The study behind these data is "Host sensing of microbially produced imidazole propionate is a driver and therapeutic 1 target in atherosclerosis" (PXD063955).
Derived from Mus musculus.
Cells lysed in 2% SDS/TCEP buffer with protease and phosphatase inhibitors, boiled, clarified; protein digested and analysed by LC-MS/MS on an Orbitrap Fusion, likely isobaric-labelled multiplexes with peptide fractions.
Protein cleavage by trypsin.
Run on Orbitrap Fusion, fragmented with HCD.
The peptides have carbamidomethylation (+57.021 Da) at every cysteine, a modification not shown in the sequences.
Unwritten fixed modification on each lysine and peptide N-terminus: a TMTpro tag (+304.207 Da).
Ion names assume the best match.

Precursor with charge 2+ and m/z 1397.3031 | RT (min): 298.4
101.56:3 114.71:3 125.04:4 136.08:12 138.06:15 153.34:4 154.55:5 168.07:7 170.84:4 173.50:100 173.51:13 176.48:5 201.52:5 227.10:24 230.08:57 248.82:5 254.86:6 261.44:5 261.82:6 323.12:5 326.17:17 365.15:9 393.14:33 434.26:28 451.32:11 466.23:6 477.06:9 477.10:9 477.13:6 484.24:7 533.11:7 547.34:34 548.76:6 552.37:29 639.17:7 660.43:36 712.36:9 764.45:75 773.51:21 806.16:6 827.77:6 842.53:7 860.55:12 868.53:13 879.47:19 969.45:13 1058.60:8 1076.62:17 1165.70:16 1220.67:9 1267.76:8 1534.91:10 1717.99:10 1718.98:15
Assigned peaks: b1+ at 434.26 | b2+ at 547.34 | b3+ at 660.43 | b4+ at 773.51 | b5-H2O+ at 842.53 | b5+ at 860.55 | y8+ at 868.53 | b7-H2O+ at 1058.60 | b7+ at 1076.62 | y11+ at 1165.70 | y17+ at 1717.99
Peptide matches:
- ELILSSEPSPAVTPVTPTTLIAPR 90%
Mods: only the fixed ones; Chemical formula: C120[13C]7H214N28[15N]2O39; Precursor error: +2.0 ppm; Share of listed intensity explained: 25%; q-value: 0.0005; Protein's organism: Mus musculus; Neutral mass: 2792.592 Da